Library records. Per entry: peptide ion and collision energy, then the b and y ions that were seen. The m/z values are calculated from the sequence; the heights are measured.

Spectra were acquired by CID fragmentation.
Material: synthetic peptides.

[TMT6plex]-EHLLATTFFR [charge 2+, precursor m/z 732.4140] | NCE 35
322.187 ... 0.07 y2
359.213 ... 0.64 b1
397.242 ... 0.21 b5(2+)
447.766 ... 0.02 b6(2+)
469.256 ... 0.11 y3
496.272 ... 0.71 b2
498.290 ... 0.05 b7(2+)
553.311 ... 0.18 y9(2+)
570.303 ... 0.09 y4
609.356 ... 0.73 b3
645.358 ... 0.06 b9(2+)
671.351 ... 0.32 y5
722.440 ... 0.41 b4
742.388 ... 0.46 y6
793.477 ... 0.42 b5
855.472 ... 0.90 y7
894.525 ... 0.09 b6
968.556 ... 0.70 y8
995.572 ... 0.06 b7
1105.615 ... 1.00 y9
1142.641 ... 0.06 b8
1289.709 ... 0.19 b9

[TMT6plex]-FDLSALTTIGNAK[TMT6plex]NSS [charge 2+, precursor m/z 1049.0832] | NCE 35
377.239 ... 0.07 b1
492.266 ... 0.65 b2
510.288 ... 0.01 y8(2+)
560.812 ... 0.01 y9(2+)
605.350 ... 0.17 b3
664.383 ... 0.23 y4
667.878 ... 0.03 y11(2+)
692.382 ... 0.28 b4
703.396 ... 0.01 y12(2+)
735.420 ... 0.40 y5
746.912 ... 0.07 y13(2+)
763.419 ... 0.51 b5
803.454 ... 0.05 y14(2+)
849.463 ... 0.21 y6
860.968 ... 0.07 y15(2+)
876.503 ... 0.51 b6
896.024 ... 0.27 b13(2+)
906.484 ... 0.93 y7
953.046 ... 0.44 b14(2+)
977.551 ... 0.45 b7
996.562 ... 1.00 b15(2+)
1019.568 ... 0.43 y8
1078.598 ... 0.09 b8
1120.616 ... 0.35 y9
1191.682 ... 0.16 b9
1221.664 ... 0.47 y10
1248.704 ... 0.20 b10
1334.748 ... 0.27 y11
1362.747 ... 0.05 b11
1405.785 ... 0.20 y12
1433.784 ... 0.07 b12
1492.817 ... 0.17 y13
1605.901 ... 0.28 y14
1720.928 ... 0.09 y15

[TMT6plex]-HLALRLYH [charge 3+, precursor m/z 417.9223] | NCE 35
156.077 ... 0.13 y1
240.660 ... 0.03 b2(2+)
276.179 ... 0.03 b3(2+)
319.140 ... 0.02 y2
351.208 ... 0.08 y5(2+)
367.229 ... 0.11 b1
386.727 ... 0.03 y6(2+)
410.771 ... 0.10 b5(2+)
443.269 ... 0.02 y7(2+)
467.313 ... 0.11 b6(2+)
480.313 ... 0.05 b2
548.845 ... 1.00 b7(2+)
551.350 ... 0.03 b3
588.325 ... 0.02 y4
701.409 ... 0.05 y5
772.446 ... 0.03 y6
885.531 ... 0.01 y7